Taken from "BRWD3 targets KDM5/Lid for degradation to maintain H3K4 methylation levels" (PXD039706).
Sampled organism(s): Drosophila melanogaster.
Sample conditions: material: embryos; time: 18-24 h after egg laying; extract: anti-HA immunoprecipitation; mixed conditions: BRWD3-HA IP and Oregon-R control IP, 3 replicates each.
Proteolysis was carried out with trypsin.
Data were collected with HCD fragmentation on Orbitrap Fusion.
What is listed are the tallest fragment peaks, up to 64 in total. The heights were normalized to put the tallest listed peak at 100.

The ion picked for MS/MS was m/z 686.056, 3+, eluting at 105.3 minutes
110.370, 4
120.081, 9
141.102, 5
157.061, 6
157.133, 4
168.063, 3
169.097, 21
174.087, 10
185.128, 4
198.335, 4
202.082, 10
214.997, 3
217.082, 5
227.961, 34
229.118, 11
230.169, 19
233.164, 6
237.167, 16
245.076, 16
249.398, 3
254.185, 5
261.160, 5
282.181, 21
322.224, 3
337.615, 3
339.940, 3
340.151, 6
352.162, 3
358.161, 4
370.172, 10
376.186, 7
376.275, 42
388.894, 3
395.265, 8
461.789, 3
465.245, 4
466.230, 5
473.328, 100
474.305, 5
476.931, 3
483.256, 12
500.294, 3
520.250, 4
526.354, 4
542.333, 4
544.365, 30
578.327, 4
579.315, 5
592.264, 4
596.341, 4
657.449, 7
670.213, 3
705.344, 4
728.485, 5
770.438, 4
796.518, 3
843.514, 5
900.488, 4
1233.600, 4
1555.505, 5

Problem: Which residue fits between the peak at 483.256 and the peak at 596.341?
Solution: The gap amounts to 113.085; the matching residue is leucine or isoleucine (L/I) at residue mass 113.084.

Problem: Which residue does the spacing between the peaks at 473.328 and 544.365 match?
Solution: gap=71.037; residue=alanine (A); residue mass=71.037

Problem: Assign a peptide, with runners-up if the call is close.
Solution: NSPAIIFIDEIDAIAPK(tmt), probability 0.99

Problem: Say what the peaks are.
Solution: 120.081 -> immonium F; 141.102 -> int. PA-28; 157.133 -> int. AI-28; 169.097 -> int. PA; 174.087 -> a2; 185.128 -> int. AI; 202.082 -> b2; 217.082 -> int. DE-28; 229.118 -> int. ID; 230.169 -> whole tag; 233.164 -> int. IF-28; 237.167 -> y2^2; 245.076 -> int. DE; 261.160 -> int. IF; 282.181 -> int. PAI; 340.151 -> int. IDE-18; 352.162 -> b4-18; 358.161 -> int. IDE; 370.172 -> b4; 376.186 -> int. FID; 376.275 -> y1; 395.265 -> int. PAII; 465.245 -> b5-18; 466.230 -> b5-17; 473.328 -> y2; 483.256 -> b5; 526.354 -> y3-18; 542.333 -> int. PAIIF; 544.365 -> y3; 578.327 -> b6-18; 579.315 -> b6-17; 596.341 -> b6; 657.449 -> y4; 728.485 -> y5; 843.514 -> y6